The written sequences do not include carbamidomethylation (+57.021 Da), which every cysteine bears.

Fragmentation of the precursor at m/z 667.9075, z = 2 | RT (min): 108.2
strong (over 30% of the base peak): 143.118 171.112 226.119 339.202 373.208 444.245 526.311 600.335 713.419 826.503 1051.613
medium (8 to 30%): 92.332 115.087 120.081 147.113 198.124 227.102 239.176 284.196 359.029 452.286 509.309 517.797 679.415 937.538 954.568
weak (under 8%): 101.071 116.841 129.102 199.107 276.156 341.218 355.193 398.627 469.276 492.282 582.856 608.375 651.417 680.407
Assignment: GLIPQLIGVAPEK 0.50; else GLLPQLLGVAPEK 0.50
Marked peaks (best match): 526.311 y10^2, 1051.613 y10, 226.119 internal-PQ, 373.208 y3, 826.503 y8, 600.335 y6, 171.112 b2, 444.245 y4, 713.419 y7, 339.202 internal-IPQ, 143.118 a2, 517.797 y10-17^2, 954.568 y9, 147.113 y1, 452.286 internal-LIPQ, 198.124 internal-PQ-28, 284.196 b3, 509.309 b5, 227.102 internal-PE, 937.538 y9-17, 129.102 y1-18, 582.856 y11^2, 608.375 internal-PQLIGV, 199.107 internal-PE-28, 492.282 b5-17, 101.071 imm Q, 469.276 y9-17^2, 355.193 y3-18, 276.156 y2, 341.218 internal-IGVA

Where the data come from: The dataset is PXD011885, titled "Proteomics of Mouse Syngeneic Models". This sample is of Mus musculus origin. Experimental condition: strain: LLCsr; tumor type: lung cancer; extract: membrane-enriched fraction. The proteins underwent trypsin digestion. Recorded with HCD fragmentation (instrument: Q Exactive).